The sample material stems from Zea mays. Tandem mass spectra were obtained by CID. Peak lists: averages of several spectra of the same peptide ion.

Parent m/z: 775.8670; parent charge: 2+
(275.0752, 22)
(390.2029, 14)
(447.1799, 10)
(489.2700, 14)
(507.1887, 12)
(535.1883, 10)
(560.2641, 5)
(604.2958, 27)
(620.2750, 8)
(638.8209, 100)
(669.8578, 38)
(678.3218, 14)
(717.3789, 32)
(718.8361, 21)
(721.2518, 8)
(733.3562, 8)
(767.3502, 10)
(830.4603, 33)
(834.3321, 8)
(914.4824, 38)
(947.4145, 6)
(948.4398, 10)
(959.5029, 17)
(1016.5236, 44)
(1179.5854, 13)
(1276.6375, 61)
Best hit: NC[+57.0215]PYGELLDVSQR [0.99]
PTMs: carbamidomethylation on C2
Elemental formula: C65H103N19O23S
Calculated mass: 1549.7195 Da
Explained intensity: 80%
Order taken from the database: S11-R13
Marked peaks: y3 = 390.2029, y4 = 489.2700, y5 = 604.2958, y6 = 717.3789, y7 = 830.4603, y8 = 959.5029, y9 = 1016.5236, y10 = 1179.5854, y11 = 1276.6375, y11(2+) = 638.8209, y12(2+) = 718.8361, b2 = 275.0752, b4 = 535.1883, b6 = 721.2518, b7 = 834.3321, b8 = 947.4145, a4 = 507.1887, precursor-NH3(2+) = 767.3502, PYGE internal = 447.1799, PYGEL internal = 560.2641